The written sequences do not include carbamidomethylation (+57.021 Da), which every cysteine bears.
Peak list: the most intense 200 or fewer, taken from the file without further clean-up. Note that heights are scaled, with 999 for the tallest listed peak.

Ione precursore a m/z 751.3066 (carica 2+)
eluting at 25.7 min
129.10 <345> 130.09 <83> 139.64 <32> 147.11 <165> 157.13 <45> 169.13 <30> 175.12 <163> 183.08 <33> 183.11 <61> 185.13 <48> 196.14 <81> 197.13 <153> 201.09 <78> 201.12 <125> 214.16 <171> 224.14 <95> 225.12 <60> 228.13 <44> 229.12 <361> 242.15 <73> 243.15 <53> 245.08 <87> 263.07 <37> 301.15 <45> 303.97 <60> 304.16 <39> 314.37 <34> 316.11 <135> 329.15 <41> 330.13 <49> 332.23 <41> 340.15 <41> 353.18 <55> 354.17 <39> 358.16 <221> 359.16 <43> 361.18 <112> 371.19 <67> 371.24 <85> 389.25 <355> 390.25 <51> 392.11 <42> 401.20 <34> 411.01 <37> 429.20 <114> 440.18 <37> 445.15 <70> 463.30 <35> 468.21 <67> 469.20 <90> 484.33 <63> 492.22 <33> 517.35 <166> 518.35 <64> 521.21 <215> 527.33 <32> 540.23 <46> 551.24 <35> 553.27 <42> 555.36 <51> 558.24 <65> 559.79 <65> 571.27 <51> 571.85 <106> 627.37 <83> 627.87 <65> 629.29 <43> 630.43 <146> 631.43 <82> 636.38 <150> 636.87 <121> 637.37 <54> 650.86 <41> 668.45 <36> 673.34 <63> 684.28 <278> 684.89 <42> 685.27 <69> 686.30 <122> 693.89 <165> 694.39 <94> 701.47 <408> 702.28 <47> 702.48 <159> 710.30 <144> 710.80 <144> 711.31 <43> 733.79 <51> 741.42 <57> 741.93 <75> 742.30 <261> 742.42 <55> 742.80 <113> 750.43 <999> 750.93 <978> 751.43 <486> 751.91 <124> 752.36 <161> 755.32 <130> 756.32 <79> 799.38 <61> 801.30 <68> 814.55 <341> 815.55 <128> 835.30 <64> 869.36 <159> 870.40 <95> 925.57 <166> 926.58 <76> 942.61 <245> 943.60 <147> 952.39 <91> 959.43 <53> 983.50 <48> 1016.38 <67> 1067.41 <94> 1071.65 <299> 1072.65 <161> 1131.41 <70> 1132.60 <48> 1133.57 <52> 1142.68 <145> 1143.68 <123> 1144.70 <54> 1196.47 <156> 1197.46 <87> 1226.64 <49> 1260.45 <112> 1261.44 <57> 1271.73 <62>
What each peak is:
175.12 y1
214.16 a2
224.14 b2-H2O
225.12 b2-NH3
242.15 b2
304.16 y2
353.18 b3-H2O
354.17 b3-NH3
361.18 y3
371.19 b3
392.11 internal EDM(+15.99)
468.21 b4-H2O
469.20 b4-NH3
521.21 y4
684.28 y5
742.30 p-H2O++
742.80 p-H2O++ isotope
755.32 y6
756.32 y6 isotope
801.30 b7-NH3
869.36 y7
952.39 y8-CH4SO
1196.47 y10-CH4SO
1197.46 y10-CH4SO isotope
1260.45 y10
Candidates, best first:
  QLEDM(+15.99)NAYCGER | 99%
PTMs: oxidation on M5; Theoretical neutral mass: 1500.5973 Da; Explained intensity: 19%; From protein: Myosin-binding protein C, slow-type (Mybpc1, A0A571BEN1); Residues: 334-345; Taxon: Mus musculus; Precursor neutral mass: 1500.599 Da; Stretches of unproven order: Q1-L2, D4-M5
Likely also present: LDEAEQLALKGGKK, 2+, precursor 750.42. Ions: y1 147.11, b2 229.12, y3 332.23, b3 358.16, y4 389.25, b4 429.20, y5 517.35, b5 558.24, y6 630.43, b6 686.30, y7 701.47, y8 814.55, y9 942.61, b9 983.50, y10 1071.65, y11 1142.68, y12 1271.73

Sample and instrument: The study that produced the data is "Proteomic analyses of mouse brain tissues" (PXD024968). The material is from Mus musculus. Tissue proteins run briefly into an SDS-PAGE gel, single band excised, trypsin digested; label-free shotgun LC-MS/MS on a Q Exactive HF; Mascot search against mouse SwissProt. Proteolysis: trypsin. The instrument in this experiment was Q Exactive HF; ions were fragmented by HCD.